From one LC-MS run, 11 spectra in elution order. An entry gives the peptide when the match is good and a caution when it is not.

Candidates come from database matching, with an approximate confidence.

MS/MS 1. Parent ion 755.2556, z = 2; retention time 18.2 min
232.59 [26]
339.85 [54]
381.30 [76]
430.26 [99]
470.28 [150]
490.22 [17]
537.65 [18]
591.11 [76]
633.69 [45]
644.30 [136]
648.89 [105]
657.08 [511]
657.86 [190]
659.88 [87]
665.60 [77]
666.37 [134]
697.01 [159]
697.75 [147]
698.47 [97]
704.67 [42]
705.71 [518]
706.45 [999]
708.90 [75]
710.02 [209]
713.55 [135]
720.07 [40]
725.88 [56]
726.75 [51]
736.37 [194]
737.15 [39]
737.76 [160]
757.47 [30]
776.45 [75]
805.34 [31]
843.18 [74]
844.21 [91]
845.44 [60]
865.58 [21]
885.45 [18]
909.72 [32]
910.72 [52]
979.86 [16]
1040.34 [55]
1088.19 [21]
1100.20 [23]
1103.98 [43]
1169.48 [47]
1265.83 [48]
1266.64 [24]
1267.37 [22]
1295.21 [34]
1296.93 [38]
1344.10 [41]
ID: unassigned

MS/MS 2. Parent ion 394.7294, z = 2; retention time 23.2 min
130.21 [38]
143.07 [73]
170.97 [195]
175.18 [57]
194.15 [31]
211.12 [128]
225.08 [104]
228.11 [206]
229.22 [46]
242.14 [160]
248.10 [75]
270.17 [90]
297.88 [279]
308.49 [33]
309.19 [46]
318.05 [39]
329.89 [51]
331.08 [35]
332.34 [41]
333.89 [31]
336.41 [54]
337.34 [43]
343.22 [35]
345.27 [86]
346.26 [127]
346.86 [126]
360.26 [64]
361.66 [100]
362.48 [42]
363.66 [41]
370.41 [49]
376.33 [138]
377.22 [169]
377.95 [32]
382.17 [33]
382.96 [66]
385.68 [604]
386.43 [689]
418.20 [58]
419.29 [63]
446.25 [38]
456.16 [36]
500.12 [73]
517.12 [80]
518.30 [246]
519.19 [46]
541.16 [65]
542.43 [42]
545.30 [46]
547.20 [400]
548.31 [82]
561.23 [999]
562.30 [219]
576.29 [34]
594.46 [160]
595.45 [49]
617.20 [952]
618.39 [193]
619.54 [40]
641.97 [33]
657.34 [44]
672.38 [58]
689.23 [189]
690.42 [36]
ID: VQDVVTK
ID confidence: 90%
Not ruled out: -
Explained peaks: y5 at 561.23, parent-NH3++ at 386.43, parent-H2O++ at 385.68, y5 iso1 at 562.30, b2 at 228.11, y6 at 689.23, b2-NH3 at 211.12, y6++ at 345.27, y2 at 248.10, b5 at 541.16, y4 at 446.25, y6 iso1 at 690.42

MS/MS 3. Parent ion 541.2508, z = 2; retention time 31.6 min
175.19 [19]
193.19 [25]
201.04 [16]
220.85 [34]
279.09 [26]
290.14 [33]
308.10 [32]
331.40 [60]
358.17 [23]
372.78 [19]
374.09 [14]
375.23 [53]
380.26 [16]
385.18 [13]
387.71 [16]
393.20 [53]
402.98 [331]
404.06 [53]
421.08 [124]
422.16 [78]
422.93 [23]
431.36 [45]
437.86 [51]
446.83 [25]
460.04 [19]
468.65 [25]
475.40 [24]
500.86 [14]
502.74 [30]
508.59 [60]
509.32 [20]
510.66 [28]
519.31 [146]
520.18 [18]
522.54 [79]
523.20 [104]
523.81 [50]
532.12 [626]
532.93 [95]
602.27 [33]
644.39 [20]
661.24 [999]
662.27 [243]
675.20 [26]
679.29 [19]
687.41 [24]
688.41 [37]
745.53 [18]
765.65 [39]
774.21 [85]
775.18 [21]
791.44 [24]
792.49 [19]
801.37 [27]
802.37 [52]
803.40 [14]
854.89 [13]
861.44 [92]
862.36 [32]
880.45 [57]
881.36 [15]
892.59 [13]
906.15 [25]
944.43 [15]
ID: unassigned

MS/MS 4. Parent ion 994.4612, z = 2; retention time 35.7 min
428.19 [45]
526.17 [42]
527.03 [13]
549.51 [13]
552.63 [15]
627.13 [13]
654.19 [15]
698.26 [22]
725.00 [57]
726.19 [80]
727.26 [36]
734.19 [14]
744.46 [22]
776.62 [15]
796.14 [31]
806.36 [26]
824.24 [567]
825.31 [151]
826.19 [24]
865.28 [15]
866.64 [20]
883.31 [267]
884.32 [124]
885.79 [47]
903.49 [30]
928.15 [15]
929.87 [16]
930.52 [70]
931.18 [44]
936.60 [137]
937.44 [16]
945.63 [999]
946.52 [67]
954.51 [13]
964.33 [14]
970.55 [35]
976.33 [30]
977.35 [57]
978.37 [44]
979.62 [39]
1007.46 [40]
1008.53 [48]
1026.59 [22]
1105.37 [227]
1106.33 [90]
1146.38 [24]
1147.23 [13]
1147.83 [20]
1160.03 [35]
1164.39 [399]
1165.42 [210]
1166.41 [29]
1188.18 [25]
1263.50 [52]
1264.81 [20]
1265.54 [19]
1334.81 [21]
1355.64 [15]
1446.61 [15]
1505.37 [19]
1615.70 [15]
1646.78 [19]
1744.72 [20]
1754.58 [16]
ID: RSS[Phospho]DQAVPAIPTSNSYSK
ID confidence: 65%
Not ruled out: RS[Phospho]SDQAVPAIPTSNSYSK 35%
Same sequence; the site is what is uncertain.
Explained peaks for the first candidate: parent-H3PO4++ at 945.63, b7 at 824.24, y11 at 1164.39, y8 at 883.31, b10 at 1105.37, y11 iso1 at 1165.42, b7 iso1 at 825.31, y8 iso1 at 884.32, b10 iso1 at 1106.33, b7-H3PO4 at 726.19, b6 at 725.00, y12 at 1263.50, b4-H3PO4 at 428.19, b4 at 526.17, b10-H3PO4 at 1007.46, b7-H3PO4 iso1 at 727.26, a7 at 796.14, y11-H2O at 1146.38, y16 at 1744.72, y16-H3PO4 at 1646.78, b4 iso1 at 527.03, y11-H2O iso1 at 1147.23, b6-H3PO4 at 627.13

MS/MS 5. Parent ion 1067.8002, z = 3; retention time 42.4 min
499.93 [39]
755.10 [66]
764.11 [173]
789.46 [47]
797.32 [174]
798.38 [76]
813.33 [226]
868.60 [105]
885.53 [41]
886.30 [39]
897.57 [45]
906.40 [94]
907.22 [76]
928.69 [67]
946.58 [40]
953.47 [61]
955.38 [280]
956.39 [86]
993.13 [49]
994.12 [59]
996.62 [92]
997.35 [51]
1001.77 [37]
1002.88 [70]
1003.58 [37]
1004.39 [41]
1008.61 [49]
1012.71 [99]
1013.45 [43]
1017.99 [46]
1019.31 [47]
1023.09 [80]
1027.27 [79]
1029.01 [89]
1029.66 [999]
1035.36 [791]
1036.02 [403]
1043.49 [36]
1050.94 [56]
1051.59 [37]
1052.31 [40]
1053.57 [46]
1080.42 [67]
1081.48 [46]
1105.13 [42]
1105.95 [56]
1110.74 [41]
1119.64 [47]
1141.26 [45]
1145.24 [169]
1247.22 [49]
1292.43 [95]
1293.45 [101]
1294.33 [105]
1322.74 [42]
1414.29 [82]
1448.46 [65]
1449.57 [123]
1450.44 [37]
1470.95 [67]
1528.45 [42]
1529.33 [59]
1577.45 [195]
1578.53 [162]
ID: SLGYHSGAGYSPDGVEPIS[Phospho]PVSS[Phospho]PSLTHDK
ID confidence: 80%
Not ruled out: SLGYHSGAGYSPDGVEPIS[Phospho]PVS[Phospho]SPSLTHDK 10%
Same sequence; the site is what is uncertain.
Explained peaks for the first candidate: parent-H3PO4+++ at 1035.36, y17++ at 955.38, b16 at 1577.45, y7 at 797.32, y13++ or y14-H3PO4++ at 764.11, b16 iso1 at 1578.53, y18++ or y19-H3PO4++ at 1012.71, b13 at 1292.43, y17-H3PO4++ at 906.40, y12 at 1414.29, y7 iso1 at 798.38, b19-H3PO4++ at 928.69, b11 at 1080.42, b15 at 1448.46, y9-H3PO4 at 953.47, b16++ at 789.46, b22++ at 1119.64, b11 iso1 at 1081.48, y20++ at 1105.13

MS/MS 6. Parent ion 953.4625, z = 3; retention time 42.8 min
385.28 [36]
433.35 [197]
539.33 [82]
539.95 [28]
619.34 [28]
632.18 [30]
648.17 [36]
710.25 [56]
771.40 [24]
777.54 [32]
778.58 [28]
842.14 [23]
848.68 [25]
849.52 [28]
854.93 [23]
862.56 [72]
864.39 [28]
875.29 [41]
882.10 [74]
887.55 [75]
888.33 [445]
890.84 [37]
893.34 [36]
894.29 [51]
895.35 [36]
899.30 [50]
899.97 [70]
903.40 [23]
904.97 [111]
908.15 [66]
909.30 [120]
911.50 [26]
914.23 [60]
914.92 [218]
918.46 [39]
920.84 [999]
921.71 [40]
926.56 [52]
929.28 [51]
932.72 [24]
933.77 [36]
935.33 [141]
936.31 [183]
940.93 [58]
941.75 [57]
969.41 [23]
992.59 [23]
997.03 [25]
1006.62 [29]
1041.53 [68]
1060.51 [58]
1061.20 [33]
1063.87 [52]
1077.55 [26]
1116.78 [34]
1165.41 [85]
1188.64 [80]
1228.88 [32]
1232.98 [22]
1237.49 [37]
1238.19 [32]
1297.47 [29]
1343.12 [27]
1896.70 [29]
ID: VVLSLQHAPDATS[Phospho]NST[Phospho]PDPQRVPLR
ID confidence: 30%
Not ruled out: VVLSLQHAPDATSNS[Phospho]T[Phospho]PDPQRVPLR 20%; VVLSLQHAPDATS[Phospho]NS[Phospho]TPDPQRVPLR 15%; VVLSLQHAPDAT[Phospho]SNST[Phospho]PDPQRVPLR 15%; other 20%
Same sequence; the site is what is uncertain.
Explained peaks for the first candidate: parent-H3PO4+++ at 920.84, y24-NH3+++ or y24-H2O+++ at 914.92, y7++ at 433.35, y20-H2O++ or y20-NH3++ at 1165.41, y9++ at 539.33, y15++ at 899.97, y18++ at 1041.53, y3 at 385.28, b7 at 777.54, y14++ at 864.39, y9 at 1077.55, y18-H3PO4++ at 992.59

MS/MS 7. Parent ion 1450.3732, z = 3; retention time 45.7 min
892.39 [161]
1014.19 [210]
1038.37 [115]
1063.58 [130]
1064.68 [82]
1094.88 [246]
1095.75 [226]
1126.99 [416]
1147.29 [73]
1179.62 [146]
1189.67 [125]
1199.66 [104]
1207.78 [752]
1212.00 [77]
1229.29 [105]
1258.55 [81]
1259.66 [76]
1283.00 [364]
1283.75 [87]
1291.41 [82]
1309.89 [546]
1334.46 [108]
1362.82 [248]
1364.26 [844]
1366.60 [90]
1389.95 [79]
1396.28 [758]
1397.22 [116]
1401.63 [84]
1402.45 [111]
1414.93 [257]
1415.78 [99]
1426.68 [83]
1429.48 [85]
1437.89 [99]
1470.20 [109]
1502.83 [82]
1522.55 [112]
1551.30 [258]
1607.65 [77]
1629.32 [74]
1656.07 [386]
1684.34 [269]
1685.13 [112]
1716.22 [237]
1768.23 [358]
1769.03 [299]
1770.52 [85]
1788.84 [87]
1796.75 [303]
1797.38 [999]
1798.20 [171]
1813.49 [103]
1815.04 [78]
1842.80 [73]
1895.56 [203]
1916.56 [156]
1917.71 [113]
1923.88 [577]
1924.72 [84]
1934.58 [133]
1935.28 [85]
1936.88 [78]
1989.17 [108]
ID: unassigned

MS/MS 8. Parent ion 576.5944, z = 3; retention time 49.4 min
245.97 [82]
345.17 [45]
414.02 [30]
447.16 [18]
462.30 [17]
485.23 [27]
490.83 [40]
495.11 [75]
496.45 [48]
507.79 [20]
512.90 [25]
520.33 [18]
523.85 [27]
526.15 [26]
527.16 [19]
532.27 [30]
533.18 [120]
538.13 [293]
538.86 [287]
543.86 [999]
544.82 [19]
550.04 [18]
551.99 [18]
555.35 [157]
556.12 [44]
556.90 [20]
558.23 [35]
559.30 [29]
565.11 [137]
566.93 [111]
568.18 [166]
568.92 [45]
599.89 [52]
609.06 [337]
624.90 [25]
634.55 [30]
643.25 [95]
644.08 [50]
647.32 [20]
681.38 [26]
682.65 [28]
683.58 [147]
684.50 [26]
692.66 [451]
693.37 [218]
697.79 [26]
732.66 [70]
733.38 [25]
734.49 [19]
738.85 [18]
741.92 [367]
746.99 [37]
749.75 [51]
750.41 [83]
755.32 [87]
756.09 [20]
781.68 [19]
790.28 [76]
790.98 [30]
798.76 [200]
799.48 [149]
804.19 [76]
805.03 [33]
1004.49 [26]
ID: MNVS[Phospho]PQTGWHQLHL
ID confidence: 90%
Not ruled out: -
Explained peaks: parent-H3PO4+++ at 543.86, y11++ at 692.66, y12++ at 741.92, y10++ or b5 at 609.06, b13++ or y13++ at 798.76, y11-H2O++ at 683.58, y13+++ or b13+++ at 533.18, y11-H3PO4++ at 643.25, b2 at 245.97, y8++ at 496.45, b3 at 345.17, b12-H3PO4++ at 681.38, b11-H3PO4++ at 624.90, y5 at 647.32

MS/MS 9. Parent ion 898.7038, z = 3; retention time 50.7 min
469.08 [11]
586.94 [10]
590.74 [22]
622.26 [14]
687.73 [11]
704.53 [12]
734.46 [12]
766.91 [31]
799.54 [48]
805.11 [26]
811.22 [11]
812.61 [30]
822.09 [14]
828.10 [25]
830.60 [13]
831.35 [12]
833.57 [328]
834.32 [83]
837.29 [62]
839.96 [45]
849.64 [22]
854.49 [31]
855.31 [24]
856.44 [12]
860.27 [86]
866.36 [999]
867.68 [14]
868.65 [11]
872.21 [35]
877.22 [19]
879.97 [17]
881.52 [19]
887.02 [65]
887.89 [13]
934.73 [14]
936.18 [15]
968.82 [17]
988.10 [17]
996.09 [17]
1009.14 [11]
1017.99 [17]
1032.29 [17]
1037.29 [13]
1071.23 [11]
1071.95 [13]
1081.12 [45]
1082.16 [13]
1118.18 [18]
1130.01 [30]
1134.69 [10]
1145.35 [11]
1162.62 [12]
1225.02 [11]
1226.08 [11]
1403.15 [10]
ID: GQLHGS[Phospho]S[Phospho]DESEVENEAKDIFSQK
ID confidence: 85%
Not ruled out: GQLHGS[Phospho]SDES[Phospho]EVENEAKDIFSQK 10%
Same sequence; the site is what is uncertain.
Explained peaks for the first candidate: parent-H3PO4+++ at 866.36, y21+++ at 837.29, y20+++ at 799.54, y19-H3PO4++ at 1081.12, y14++ at 812.61, y19++ at 1130.01

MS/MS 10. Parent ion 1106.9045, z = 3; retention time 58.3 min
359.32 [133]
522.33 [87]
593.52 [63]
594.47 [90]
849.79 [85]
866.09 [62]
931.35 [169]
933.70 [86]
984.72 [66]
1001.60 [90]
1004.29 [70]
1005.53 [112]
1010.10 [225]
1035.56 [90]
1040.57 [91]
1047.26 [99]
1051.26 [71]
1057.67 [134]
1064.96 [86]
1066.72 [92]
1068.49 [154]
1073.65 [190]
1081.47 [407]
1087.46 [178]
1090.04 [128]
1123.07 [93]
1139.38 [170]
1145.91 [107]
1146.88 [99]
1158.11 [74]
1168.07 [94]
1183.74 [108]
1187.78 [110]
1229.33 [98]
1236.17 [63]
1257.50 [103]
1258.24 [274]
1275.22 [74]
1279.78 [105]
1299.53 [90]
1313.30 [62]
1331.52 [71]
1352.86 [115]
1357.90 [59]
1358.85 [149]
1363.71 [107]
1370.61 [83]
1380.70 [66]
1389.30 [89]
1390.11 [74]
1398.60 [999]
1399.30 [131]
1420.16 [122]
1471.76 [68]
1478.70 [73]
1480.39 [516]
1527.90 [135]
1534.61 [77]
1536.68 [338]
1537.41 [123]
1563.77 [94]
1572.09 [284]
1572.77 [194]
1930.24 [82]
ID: AALSAGKVPPETIDSVIVGNVMQSSSDAAYLAR picked at isotope +1
ID confidence: 90%
Not ruled out: -
Explained peaks: y13 at 1398.60, b30++ at 1480.39, b16 or b31++ at 1536.68, b32++ at 1572.09, b21++ at 1010.10, b23++ at 1139.38, b31-H2O++ at 1527.90, y3 at 359.32, b32-NH3++ or b32-H2O++ at 1563.77, b22-H2O++ at 1066.72, y10 at 1040.57, y12 at 1299.53, y4 at 522.33, y13-H2O at 1380.70, y19++ at 984.72, y5 at 593.52

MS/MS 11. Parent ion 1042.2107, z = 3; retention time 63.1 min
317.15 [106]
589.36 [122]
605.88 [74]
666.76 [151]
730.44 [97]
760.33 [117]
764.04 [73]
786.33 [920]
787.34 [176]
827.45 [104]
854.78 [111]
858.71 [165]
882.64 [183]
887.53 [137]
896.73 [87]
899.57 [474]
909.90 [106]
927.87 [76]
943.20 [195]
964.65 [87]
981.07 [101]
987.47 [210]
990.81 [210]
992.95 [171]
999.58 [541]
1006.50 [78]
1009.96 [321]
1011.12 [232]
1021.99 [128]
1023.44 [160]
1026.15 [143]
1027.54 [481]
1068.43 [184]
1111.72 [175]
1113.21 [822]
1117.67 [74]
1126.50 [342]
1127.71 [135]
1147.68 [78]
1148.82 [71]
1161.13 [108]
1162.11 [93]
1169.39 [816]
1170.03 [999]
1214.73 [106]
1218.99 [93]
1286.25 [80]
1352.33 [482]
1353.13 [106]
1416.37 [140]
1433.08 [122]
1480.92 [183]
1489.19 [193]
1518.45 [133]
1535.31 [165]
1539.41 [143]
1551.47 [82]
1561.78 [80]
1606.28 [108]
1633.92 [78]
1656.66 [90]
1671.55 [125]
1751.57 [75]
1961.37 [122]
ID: none found

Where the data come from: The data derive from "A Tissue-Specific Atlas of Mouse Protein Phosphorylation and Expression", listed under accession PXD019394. Sample species: Mus musculus. Part of a tissue atlas of mouse protein expression and phosphorylation across nine tissues. These runs hold brain protein expression profiled by GeLC-MS, with 12 gel slices, and testis phosphoproteome profiled by SCX fractionation and IMAC enrichment, with 12 fractions each injected twice. Sample conditions: run type: fraction series; material: testis; extract: phosphopeptides, SCX-IMAC enrichment; fraction: 8. Digestion enzyme: trypsin. The instrument in this experiment was LTQ Orbitrap; ions were fragmented by CID. Low-resolution MS/MS; allow 0.5 m/z on fragment masses.